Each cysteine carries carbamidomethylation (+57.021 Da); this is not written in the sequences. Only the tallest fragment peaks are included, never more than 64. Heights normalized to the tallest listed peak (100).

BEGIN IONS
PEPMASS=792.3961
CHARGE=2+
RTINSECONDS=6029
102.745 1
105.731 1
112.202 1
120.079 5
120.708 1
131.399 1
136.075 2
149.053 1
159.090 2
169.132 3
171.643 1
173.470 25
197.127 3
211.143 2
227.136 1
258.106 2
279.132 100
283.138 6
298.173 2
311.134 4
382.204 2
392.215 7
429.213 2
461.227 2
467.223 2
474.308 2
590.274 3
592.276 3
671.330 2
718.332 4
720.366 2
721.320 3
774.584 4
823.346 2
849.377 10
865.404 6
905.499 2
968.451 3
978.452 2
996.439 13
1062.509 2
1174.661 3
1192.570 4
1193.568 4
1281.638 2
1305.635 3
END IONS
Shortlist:
1) MPSLYEQFPVLPY	almost certain
Mods: none
Chemical formula: C77H110N14O20S
Monoisotopic mass: 1582.7742 Da
Share of listed intensity explained: 69%
Cleavages seen: 7 of 12
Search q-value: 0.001
Observed mass: 1582.778 Da
Specificity: one end was not made by the enzyme
Residues the ladder does not order: M1-L4, P9-V10, P12-Y13
Fragment ions: 120.079 -> imm(F), 136.075 -> imm(Y), 169.132 -> internal PV-28, 197.127 -> internal PV, 211.143 -> internal LP, 258.106 -> internal EQ, 279.132 -> y2, 298.173 -> internal PSL, 392.215 -> y3, 429.213 -> b4, 590.274 -> internal PSLYE, 592.276 -> b5, 718.332 -> internal PSLYEQ, 721.320 -> b6, 849.377 -> b7, 968.451 -> a8, 996.439 -> b8, 1192.570 -> b10, 1193.568 -> b10 iso1, 1305.635 -> b11

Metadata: Source species: Labeo rohita. Recorded for this sample: material: intestine tissue; treatment: vehicle (PBS injection); time: 48 hours post infection. Proteins were digested with trypsin. Spectra were recorded on Orbitrap Fusion using HCD fragmentation.